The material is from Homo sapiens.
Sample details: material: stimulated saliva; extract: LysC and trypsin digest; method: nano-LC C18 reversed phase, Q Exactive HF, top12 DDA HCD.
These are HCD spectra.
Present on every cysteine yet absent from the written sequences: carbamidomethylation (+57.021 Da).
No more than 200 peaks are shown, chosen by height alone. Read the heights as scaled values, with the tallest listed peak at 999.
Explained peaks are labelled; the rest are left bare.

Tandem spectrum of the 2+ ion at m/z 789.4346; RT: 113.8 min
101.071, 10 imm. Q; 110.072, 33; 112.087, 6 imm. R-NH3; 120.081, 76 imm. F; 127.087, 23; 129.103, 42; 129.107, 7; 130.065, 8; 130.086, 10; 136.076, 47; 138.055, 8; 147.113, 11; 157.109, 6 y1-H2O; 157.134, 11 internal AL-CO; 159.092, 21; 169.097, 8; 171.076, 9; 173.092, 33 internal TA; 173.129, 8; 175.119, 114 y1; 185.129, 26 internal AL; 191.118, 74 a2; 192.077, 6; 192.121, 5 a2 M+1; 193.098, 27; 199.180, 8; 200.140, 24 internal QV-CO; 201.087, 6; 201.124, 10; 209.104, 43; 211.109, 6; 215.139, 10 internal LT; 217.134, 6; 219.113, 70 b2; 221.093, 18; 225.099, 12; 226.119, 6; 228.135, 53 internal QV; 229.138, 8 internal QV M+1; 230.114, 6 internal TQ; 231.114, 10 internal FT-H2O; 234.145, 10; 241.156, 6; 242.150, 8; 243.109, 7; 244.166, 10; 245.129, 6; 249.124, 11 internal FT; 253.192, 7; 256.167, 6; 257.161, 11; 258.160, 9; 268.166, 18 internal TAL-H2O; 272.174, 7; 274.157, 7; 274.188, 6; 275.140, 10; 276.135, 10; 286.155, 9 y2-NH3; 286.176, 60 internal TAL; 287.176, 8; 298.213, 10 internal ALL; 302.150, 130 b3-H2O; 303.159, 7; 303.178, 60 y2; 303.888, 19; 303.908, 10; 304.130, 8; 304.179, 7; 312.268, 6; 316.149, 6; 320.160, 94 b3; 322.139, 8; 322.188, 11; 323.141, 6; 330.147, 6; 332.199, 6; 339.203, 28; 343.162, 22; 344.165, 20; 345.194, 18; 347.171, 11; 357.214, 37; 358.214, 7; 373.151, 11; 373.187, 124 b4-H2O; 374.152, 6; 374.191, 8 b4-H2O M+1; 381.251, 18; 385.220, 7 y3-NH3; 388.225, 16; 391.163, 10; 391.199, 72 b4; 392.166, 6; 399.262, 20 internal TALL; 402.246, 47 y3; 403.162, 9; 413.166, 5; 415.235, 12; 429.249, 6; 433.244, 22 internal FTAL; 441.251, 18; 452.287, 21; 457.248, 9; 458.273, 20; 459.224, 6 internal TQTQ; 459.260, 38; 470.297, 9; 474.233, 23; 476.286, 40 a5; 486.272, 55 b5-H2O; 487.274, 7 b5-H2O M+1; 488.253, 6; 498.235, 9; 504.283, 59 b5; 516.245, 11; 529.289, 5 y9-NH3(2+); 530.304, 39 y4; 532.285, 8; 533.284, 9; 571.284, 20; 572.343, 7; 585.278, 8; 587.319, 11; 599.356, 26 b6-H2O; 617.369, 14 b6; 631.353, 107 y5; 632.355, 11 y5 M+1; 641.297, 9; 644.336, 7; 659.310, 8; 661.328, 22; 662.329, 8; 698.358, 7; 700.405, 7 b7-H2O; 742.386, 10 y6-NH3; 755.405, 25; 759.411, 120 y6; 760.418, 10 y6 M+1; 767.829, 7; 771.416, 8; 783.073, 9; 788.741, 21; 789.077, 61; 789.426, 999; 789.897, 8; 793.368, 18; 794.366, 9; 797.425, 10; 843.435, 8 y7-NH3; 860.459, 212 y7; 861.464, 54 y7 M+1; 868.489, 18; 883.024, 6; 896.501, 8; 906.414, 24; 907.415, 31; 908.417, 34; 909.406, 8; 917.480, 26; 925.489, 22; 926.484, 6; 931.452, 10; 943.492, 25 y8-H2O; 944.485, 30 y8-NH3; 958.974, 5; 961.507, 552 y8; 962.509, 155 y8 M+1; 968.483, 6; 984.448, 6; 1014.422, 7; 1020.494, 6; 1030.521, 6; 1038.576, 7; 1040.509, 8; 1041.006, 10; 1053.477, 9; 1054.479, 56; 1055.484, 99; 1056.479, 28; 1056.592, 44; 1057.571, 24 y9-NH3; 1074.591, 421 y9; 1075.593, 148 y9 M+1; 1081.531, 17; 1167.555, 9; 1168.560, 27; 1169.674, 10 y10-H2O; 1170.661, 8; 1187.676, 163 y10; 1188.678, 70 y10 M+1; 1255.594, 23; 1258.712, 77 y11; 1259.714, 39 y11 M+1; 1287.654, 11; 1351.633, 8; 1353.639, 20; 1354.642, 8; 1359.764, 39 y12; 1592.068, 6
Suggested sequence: AFTALLTTQTQVQR
Est. probability: 99%
Lower-ranked matches: none
Elemental formula: C69H116N20O22
Explained intensity: 56%
Bond coverage: 12 of 13
Observed mass: 1576.855 Da